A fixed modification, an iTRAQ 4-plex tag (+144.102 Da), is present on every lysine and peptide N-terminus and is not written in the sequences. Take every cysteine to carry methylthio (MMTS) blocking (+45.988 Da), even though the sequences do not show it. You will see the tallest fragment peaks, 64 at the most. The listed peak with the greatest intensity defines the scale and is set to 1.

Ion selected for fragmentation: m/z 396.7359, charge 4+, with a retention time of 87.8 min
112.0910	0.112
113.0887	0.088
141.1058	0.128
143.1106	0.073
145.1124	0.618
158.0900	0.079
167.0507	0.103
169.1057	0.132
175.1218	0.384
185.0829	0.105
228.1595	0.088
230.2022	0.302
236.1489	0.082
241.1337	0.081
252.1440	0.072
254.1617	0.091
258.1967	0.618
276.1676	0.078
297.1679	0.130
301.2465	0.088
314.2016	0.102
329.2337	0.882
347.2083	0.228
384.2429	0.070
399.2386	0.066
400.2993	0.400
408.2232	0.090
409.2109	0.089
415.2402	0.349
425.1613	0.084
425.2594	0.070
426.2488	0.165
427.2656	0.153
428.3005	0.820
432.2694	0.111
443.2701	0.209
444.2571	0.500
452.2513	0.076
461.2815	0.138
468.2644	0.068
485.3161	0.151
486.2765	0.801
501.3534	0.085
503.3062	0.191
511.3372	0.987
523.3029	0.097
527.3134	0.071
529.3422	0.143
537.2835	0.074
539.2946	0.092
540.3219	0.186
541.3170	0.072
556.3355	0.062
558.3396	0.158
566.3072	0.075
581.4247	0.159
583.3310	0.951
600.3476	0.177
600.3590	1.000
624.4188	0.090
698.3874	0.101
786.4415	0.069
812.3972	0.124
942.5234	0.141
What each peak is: {"y1-NH3": 158.0900, "y1": 175.1218, "a1": 230.2022, "b1": 258.1967, "b2": 329.2337, "a3": 400.2993, "y3-NH3": 415.2402, "int(PATR)": 426.2488, "b3": 428.3005, "y3": 432.2694, "y4-NH3": 486.2765, "a4": 501.3534, "y4": 503.3062, "b4-H2O": 511.3372, "b4": 529.3422, "y5-NH3": 583.3310, "y5": 600.3590, "b5-H2O": 624.4188, "y7-NH3": 812.3972, "y8": 942.5234}
Match: IAVTLLNDPATRR 99%
PTMs: only the fixed ones
Calculated monoisotopic mass: 1582.9277 Da
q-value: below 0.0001
Protein match: Probable inorganic carbon transporter subunit DabA (dabA, B5ERS0)
Position in protein: 550-562
Protein's organism: Acidithiobacillus ferrooxidans
Residues whose order the peaks leave open: L6-D8, T11-R12

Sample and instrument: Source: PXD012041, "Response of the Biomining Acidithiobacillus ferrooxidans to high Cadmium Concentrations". The sample comes from Acidithiobacillus ferrooxidans ATCC 53993. Conditions of this sample: strain: ATCC 53993; material: cells; itraq mix: control (114), adapted to 100 mM CdSO4 (115), 60 min shock in 75 mM CdSO4 (116). Digestion protease: trypsin. Acquisition instrument: TripleTOF 5600.